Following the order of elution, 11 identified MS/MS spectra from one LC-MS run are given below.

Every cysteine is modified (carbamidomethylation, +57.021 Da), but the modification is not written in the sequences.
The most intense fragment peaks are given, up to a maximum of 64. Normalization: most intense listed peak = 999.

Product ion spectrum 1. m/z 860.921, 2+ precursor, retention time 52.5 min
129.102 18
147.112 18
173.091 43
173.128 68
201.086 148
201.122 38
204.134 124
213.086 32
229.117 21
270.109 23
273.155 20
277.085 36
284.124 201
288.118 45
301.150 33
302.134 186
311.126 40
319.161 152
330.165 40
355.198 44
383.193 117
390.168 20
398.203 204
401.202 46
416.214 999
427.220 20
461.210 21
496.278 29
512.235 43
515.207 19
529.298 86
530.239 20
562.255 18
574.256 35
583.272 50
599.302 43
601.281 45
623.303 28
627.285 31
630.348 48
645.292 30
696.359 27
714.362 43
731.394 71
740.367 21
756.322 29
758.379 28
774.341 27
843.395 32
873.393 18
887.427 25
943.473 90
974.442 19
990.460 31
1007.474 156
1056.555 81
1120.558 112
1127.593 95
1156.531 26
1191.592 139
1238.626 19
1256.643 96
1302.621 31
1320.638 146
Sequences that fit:
#1 AETVEALM(+15.99)ETTLPN(+0.98)GK, probability 99%
Formula: C72H121N17O29S
Residues whose order the peaks leave open: A1-E2, M8-E9
Assigned peaks:
416.21  y4
398.20  y4-H2O
284.12  b3-H2O
302.13  b3
1007.47  y9
319.16  y3
201.09  b2
1320.64  y12
1191.59  y11
204.13  y2
383.19  b4-H2O
1120.56  y10
1256.64  y12-CH4SO
1127.59  y11-CH4SO
943.47  y9-CH4SO
529.30  y5
1056.56  y10-CH4SO
731.39  y7
173.13  internal TV-CO
583.27  b6-H2O
630.35  y6
401.20  b4
601.28  b6
714.36  b7
173.09  a2
512.24  b5-H2O
330.17  internal ETV
201.12  internal TV
277.09  internal M(+15.99)E
301.15  y3-H2O
213.09  internal PN(+0.98)
843.40  b8-H2O
1302.62  y12-H2O
990.46  b9
696.36  b7-H2O
270.11  internal PN(+0.98)G
229.12  internal VE
427.22  internal TLPN(+0.98)
530.24  b5
390.17  internal LM(+15.99)E
129.10  y1-H2O
147.11  y1

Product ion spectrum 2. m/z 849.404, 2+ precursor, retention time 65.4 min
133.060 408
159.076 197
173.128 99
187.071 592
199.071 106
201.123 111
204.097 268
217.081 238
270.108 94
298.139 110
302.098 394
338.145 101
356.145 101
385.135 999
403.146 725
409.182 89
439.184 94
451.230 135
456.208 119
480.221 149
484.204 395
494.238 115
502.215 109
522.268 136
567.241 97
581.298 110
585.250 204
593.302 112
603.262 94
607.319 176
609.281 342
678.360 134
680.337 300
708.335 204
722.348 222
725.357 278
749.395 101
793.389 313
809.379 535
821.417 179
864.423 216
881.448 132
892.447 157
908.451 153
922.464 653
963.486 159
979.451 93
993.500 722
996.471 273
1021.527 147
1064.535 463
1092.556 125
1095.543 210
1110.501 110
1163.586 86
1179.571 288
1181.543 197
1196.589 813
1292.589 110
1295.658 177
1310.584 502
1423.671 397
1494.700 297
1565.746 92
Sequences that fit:
#1 DADTVTVDGVHAELAAN, probability 99%
Formula: C70H112N20O29
Residues whose order the peaks leave open: D1-A2, G9-V10
Assigned peaks:
385.14  b4-H2O
1196.59  y12
403.15  b4
187.07  b2
1310.58  b13
133.06  y1
1423.67  b14
484.20  b5-H2O
302.10  b3
1494.70  b15
1179.57  y12-NH3
725.36  y7
996.47  y10
204.10  y2
217.08  internal DT
864.42  y9-NH3
1095.54  y11
708.34  y7-NH3
585.25  b6-H2O
159.08  a2
1181.54  b12
1295.66  y13
451.23  internal HAEL
881.45  y9
201.12  internal TV
1110.50  b11
502.22  b5
199.07  internal DT-H2O
338.15  internal HAE
173.13  internal TV-CO
603.26  b6
979.45  y10-NH3
1565.75  b16
409.18  internal DGVH

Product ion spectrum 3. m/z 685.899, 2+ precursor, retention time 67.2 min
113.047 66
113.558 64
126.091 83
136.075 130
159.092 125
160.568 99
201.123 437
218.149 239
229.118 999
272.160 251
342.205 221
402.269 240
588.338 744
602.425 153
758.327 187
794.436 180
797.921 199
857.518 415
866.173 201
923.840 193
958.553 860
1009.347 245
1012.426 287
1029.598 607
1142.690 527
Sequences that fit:
#1 VELATK(+42.01)VGEAIAK, probability 90%
Formula: C61H107N15O20
Residues whose order the peaks leave open: V1-E2, K6-V7, G8-E9, A10-I11, A12-K13
Assigned peaks:
229.12  b2
958.55  y9
588.34  y6
1029.60  y10
1142.69  y11
201.12  a2
857.52  y8
272.16  internal TK(+42.01)
402.27  y4
218.15  y2
342.21  b3
126.09  immonium K(ac)-NH3

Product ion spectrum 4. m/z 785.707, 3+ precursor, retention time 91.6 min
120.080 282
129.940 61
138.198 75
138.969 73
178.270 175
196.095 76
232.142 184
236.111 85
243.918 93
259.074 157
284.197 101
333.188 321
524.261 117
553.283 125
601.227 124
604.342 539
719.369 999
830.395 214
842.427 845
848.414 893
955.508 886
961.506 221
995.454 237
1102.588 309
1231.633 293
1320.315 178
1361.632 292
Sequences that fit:
#1 KLEEINDIFEEM(+15.99)EN(+0.98)GTITGR, probability 99%
Formula: C99H159N25O39S
Residues whose order the peaks leave open: K1-D7, G15-I17, G19-R20
Assigned peaks:
719.37  y7
848.41  y8
955.51  b8
842.43  b7
604.34  y6
333.19  y3
1102.59  b9
1231.63  b10
120.08  immonium F
995.45  y9
830.40  y8-H2O
232.14  y2

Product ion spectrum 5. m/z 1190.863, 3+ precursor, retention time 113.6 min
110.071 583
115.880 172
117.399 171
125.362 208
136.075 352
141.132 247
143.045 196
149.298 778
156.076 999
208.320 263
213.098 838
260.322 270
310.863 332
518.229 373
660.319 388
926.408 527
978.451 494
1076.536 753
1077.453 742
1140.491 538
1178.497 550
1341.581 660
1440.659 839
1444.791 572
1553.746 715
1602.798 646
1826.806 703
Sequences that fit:
#1 EGYNVVDHYTYVLASDGDLM(+15.99)EGISHEAASFAGH, probability 85%
Formula: C156H224N40O55S
Residues whose order the peaks leave open: E1-Y9, A14-D16, G17-S24, H25-E26, S29-A31
Assigned peaks:
156.08  y1
1440.66  b12
213.10  y2
1077.45  b9
1553.75  b13
1826.81  b16
1341.58  b11
110.07  immonium H
1178.50  b10
926.41  y9
660.32  y7
518.23  y5
136.08  immonium Y

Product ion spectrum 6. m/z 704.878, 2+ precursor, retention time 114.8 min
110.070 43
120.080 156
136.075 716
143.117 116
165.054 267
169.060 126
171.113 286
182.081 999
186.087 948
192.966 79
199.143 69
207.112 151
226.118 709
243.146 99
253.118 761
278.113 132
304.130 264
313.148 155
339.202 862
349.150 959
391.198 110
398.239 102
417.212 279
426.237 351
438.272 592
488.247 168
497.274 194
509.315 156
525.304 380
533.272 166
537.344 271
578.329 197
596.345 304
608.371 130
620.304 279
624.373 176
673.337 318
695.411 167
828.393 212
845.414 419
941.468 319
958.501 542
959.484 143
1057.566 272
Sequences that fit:
#1 ANYLASPQLVVAY, probability 99%
Formula: C66H101N15O19
Residues whose order the peaks leave open: A1-N2, L4-A5, P7-Q8
Assigned peaks:
182.08  y1
349.15  b3
186.09  b2
339.20  internal PQL
253.12  y2
136.08  immonium Y
226.12  internal PQ
438.27  internal PQLV
958.50  b9
845.41  b8
426.24  internal SPQL
941.47  b9-NH3
171.11  internal VA
620.30  b6
1057.57  b10
828.39  b8-NH3
533.27  b5
313.15  internal SPQ
278.11  internal NY
169.06  b2-NH3
143.12  internal VA-CO
391.20  internal NYL
199.14  internal VV

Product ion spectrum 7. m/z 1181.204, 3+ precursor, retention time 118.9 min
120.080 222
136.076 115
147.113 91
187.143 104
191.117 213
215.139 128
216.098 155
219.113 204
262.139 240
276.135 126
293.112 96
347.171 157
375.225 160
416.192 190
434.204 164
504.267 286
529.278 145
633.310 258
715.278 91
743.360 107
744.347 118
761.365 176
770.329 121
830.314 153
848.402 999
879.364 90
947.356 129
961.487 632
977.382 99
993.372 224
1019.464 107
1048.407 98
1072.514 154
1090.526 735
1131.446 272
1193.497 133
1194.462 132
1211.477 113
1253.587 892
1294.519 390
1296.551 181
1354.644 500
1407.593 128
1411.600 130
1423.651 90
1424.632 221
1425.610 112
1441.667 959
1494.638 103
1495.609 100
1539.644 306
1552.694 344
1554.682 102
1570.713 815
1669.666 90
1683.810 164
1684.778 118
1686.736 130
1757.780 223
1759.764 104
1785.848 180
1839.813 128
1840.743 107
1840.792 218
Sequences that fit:
#1 AFQSLYN(+0.98)GHYNQDFATIESTYELSQEELDK, probability 90%
Formula: C157H225N37O57
Residues whose order the peaks leave open: A1-F2, L5-H9, Y10-N11
Assigned peaks:
848.40  y7
1441.67  y12
1253.59  y10
1570.71  y13
1090.53  y9
961.49  y8
1354.64  y11
1552.69  y13-H2O
1539.64  b13
504.27  y4
633.31  y5
262.14  y2
1757.78  b15
120.08  immonium F
1424.63  b12
1840.79  b16-H2O
191.12  a2
219.11  b2
416.19  b4-H2O
1296.55  b11
761.37  y6
434.20  b4
1683.81  y14
375.23  y3
347.17  b3
216.10  internal QS
1072.51  y9-H2O
529.28  b5-H2O
1686.74  b14
1407.59  b12-NH3
215.14  internal TI
276.14  internal FQ
770.33  b13²⁺
744.35  y6-NH3
136.08  immonium Y
1019.46  b9
743.36  y6-H2O
187.14  internal TI-CO
1554.68  y26²⁺
293.11  internal YE
147.11  y1
1423.65  y12-H2O

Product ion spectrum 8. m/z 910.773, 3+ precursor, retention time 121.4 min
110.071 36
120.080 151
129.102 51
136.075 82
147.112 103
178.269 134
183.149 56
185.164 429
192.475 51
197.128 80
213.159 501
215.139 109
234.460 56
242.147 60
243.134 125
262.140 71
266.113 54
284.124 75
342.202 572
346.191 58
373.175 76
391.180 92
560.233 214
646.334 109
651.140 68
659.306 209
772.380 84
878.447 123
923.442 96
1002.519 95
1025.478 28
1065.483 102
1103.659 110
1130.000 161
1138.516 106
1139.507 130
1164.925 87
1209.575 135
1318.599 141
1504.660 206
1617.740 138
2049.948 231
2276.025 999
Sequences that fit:
#1 VIEIPEGFEVIADSPSTDYAAIEDK with a sodium ion in place of a proton (+21.982 Da); the site is not settled, probability 90%
Assigned peaks:
2276.03  y21
342.20  b3
213.16  b2
185.16  a2
2049.95  y19
560.23  internal PEGFE
659.31  internal PEGFEV
1504.66  y14
1130.00  y21-NH3²⁺
120.08  immonium F
1617.74  y15
1209.58  y11
243.13  internal IE
215.14  internal IE-CO
646.33  y6
1138.52  y21²⁺
147.11  y1
391.18  y3
136.08  immonium Y
373.18  y3-H2O
284.12  internal PEG
262.14  y2
266.11  internal PEG-H2O
129.10  y1-H2O
1025.48  y9

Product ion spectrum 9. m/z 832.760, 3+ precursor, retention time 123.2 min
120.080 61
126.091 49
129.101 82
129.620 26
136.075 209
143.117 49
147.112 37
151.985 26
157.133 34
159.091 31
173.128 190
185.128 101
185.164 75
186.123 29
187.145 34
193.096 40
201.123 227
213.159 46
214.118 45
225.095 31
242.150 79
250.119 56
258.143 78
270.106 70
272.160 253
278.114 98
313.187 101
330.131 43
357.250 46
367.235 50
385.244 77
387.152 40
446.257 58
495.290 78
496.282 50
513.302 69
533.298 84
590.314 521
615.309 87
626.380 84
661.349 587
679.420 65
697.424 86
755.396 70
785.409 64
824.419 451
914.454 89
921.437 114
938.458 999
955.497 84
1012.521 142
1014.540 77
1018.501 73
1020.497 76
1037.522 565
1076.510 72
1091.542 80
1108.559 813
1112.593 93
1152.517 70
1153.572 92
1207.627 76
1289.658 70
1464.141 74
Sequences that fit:
#1 SIALQLAEEGYNVAVNYAGSK(+42.01)EK, probability 90%
Formula: C110H174N28O38
Residues whose order the peaks leave open: S1-I2, Y11-N12, K21-E22
Assigned peaks:
938.46  y8
1108.56  y10
661.35  y6
1037.52  y9
590.31  y5
824.42  y7
272.16  b3
201.12  b2
136.08  immonium Y
173.13  a2
1012.52  b10
921.44  y8-NH3
313.19  internal ALQ
185.13  internal IA
278.11  internal YN
697.42  b7
626.38  b6
533.30  y4
955.50  b9
129.10  y1-H2O
1091.54  y10-NH3
242.15  internal LQ
258.14  y2-H2O
495.29  b5-H2O
385.24  b4
1020.50  y9-NH3
1207.63  y11
513.30  b5
679.42  b7-H2O
446.26  y3
250.12  internal YN-CO
496.28  b5-NH3
367.24  b4-H2O
126.09  immonium K(ac)-NH3
143.12  immonium K(ac)
357.25  a4
214.12  internal NV
330.13  internal AEE
387.15  internal AEEG
147.11  y1
157.13  internal IA-CO
186.12  internal NV-CO

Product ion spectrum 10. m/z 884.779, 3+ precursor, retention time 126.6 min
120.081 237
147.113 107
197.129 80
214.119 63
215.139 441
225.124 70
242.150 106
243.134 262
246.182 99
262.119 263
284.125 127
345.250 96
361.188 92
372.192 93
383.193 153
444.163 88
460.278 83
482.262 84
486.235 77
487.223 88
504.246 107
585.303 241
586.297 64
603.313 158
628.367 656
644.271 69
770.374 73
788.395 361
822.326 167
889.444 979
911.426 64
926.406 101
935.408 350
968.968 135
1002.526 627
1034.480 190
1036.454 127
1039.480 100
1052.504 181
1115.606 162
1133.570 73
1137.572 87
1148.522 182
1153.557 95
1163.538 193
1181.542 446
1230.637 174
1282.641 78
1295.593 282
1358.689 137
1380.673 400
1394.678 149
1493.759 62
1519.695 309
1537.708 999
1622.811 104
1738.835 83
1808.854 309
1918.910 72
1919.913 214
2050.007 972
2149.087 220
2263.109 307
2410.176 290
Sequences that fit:
#1 ELFNVIQADEIGADIITCPADVVK + a sodium ion in place of a proton (+21.982 Da) (site open), probability 90%
Assigned peaks:
1537.71  b14
889.44  y8
2050.01  y19
628.37  y6
1002.53  y9
1181.54  b10
215.14  a2
788.40  y7
1808.85  y17
1519.70  b14-H2O
2263.11  y21
2410.18  y22
262.12  internal FN
243.13  b2
585.30  b5-H2O
120.08  immonium F
2149.09  y20
1919.91  y18-NH3
1163.54  b10-H2O
1230.64  y11
1115.61  y10
603.31  b5
383.19  internal PADV
1358.69  y13
968.97  y18²⁺
284.13  internal PAD
504.25  b4
147.11  y1
242.15  internal IQ
1622.81  y15
246.18  y2
345.25  y3
372.19  b3-H2O
361.19  internal FNV
487.22  b4-NH3
482.26  internal PADVV
460.28  y4
486.24  b4-H2O
770.37  y7-H2O
1918.91  y18-H2O
225.12  b2-H2O
214.12  internal NV

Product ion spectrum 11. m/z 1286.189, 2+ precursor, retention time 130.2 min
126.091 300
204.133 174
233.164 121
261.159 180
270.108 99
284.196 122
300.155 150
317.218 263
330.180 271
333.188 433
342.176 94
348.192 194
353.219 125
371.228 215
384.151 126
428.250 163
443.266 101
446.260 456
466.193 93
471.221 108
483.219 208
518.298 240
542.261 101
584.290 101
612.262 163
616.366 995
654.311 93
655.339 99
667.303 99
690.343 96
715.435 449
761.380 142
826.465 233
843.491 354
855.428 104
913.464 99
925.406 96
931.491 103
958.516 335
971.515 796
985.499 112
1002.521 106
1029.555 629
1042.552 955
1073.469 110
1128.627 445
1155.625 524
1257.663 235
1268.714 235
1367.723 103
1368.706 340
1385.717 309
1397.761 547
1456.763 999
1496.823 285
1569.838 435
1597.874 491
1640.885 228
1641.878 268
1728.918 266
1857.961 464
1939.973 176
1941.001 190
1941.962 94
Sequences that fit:
#1 IFSLK(+42.01)GNEALAQEVADQVGIELGK, probability 90%
Formula: C114H187N29O38
Residues whose order the peaks leave open: I1-F2, L4-K5, G6-E8, G19-I20, G23-K24
Assigned peaks:
1456.76  y14
616.37  y6
1029.56  y10
446.26  y4
715.44  y7
1128.63  y11
1569.84  y15
843.49  y8
1368.71  y13-NH3
958.52  y9
1385.72  y13
126.09  immonium K(ac)-NH3
330.18  b3-H2O
1641.88  y16+i
317.22  y3
518.30  internal FSLK(+42.01)
1257.66  y12
826.47  y8-NH3
1640.89  y16
371.23  internal SLK(+42.01)
348.19  b3
1941.00  y19
261.16  b2
204.13  y2
428.25  y4-H2O
300.16  internal EVA
353.22  internal SLK(+42.01)-H2O
284.20  internal LK(+42.01)
233.16  a2
985.50  b9-NH3
471.22  internal K(+42.01)GNE
1002.52  b9
931.49  b8
1367.72  y13-H2O
443.27  b4-H2O
342.18  internal K(+42.01)GN

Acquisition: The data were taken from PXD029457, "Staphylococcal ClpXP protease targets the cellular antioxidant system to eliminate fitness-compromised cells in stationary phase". The sample material stems from Staphylococcus aureus. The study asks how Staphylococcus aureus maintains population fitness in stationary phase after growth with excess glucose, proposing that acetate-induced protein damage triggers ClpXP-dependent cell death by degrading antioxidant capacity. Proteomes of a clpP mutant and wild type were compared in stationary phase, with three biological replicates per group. Enzyme: trypsin. MS/MS acquired on Orbitrap Fusion Lumos.